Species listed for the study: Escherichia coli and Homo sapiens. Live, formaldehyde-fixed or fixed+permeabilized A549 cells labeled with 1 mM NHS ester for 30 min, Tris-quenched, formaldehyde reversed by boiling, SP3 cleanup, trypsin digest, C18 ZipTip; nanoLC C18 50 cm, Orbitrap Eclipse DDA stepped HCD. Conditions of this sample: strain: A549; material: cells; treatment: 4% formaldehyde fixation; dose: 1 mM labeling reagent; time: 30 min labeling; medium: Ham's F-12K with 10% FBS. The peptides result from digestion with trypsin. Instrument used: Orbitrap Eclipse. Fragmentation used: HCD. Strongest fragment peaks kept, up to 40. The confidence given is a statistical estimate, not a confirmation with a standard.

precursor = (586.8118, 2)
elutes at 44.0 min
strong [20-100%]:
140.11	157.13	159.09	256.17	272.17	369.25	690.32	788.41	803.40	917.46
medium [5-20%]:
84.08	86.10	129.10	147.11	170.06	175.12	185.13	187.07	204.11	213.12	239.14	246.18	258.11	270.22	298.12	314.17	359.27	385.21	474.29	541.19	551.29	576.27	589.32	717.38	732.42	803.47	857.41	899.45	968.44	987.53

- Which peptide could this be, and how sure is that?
  AK(+56.03)EAQDDLVK
How sure: 0.90
Runners-up: none

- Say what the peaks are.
  y_1 147.11
y_2 246.18
y_3 359.27
y_4 474.29
y_5 589.32
y_6 717.38
y_7 788.41
y_8 917.46
y_9++ 551.29
b_2 256.17
b_3 385.21
y_1-H2O 129.10
y_8-H2O 899.45
b_2-NH3 239.14
immonium K-NH3 84.08
immonium L/I 86.10